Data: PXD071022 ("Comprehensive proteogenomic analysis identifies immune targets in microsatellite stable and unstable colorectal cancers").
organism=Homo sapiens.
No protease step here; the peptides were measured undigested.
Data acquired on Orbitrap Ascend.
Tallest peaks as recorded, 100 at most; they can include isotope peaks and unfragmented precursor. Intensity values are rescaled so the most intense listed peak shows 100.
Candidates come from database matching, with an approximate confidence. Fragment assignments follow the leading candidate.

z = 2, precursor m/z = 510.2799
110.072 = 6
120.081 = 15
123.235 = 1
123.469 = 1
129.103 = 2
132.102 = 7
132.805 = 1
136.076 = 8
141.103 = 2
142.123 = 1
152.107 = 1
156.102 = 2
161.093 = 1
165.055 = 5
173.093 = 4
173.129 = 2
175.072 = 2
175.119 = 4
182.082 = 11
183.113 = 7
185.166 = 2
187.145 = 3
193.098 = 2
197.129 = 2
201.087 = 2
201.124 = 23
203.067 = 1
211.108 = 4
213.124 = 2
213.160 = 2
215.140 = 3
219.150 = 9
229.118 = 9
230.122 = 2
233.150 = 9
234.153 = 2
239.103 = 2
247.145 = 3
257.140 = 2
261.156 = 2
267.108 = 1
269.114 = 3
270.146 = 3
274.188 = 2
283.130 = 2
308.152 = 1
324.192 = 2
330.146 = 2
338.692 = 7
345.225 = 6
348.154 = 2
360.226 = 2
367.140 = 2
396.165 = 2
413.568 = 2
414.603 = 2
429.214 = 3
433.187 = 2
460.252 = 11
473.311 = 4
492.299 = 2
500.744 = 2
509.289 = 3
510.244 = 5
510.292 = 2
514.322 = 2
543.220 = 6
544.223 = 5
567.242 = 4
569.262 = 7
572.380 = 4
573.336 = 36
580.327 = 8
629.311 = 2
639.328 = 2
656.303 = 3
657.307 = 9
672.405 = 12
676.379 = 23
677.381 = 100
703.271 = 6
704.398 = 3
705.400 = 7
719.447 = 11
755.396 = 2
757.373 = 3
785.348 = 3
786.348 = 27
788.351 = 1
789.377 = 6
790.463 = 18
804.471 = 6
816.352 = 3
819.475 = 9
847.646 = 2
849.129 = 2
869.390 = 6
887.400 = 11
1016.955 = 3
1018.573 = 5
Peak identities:
120.081  imm. F
173.093  a2
175.119  y1
201.087  b2
274.188  y2
330.146  b3-18
345.225  y3
348.154  b3
429.214  b4-18
460.252  y4
573.336  y5
672.405  y6
819.475  y7
Proposed peptide: EAFVIDAVR [99%]
Modifications: none | Error: +0.5 ppm | Intensity explained: 18% | Backbone bonds with an ion: 7 of 8 | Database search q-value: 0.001 | Species: Homo sapiens | Order taken from the database: E1-A2